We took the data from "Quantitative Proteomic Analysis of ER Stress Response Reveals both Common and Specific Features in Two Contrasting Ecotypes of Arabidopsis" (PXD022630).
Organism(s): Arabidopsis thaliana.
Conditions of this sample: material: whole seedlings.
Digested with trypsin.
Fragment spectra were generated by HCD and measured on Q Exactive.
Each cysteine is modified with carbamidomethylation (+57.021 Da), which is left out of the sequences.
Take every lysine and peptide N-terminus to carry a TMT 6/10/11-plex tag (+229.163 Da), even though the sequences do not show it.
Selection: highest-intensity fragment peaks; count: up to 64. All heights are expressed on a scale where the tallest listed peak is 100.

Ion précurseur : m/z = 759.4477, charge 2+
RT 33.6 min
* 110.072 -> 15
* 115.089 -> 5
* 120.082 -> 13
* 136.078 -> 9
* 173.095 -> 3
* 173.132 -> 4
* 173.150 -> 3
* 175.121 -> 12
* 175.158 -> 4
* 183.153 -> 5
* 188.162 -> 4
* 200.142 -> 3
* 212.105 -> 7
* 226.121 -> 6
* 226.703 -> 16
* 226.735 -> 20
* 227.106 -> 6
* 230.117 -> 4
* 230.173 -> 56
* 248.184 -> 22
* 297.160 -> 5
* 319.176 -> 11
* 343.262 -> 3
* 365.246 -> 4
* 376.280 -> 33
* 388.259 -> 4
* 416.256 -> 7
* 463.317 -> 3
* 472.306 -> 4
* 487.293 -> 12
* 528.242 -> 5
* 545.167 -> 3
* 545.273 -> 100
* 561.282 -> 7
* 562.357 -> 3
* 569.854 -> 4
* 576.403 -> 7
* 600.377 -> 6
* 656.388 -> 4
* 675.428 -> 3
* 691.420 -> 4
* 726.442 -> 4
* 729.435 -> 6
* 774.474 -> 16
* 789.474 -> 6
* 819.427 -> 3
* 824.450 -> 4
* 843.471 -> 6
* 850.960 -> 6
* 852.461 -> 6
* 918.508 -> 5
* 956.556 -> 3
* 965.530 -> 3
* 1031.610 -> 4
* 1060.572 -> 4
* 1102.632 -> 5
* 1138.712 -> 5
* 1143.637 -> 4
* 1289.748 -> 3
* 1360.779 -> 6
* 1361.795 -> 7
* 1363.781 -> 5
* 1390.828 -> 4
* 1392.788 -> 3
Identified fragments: intact tag (230.173), y1 (376.280), b2 (487.293), b1 (416.256), y5 (789.474), b3 (600.377), b5 (843.471), b4 (729.435), y8 (1102.632), y6 (918.508), y7 (1031.610), a1 (388.259), y4 (675.428), b6 (956.556), y3 (562.357)
Rank 1: WAIENLADK (0.99)
Formula: C64[13C]8H114N14[15N]2O19
Calculated monoisotopic mass: 1516.8655 Da
Cleavages seen: 7 of 8
Precursor neutral mass: 1516.881 Da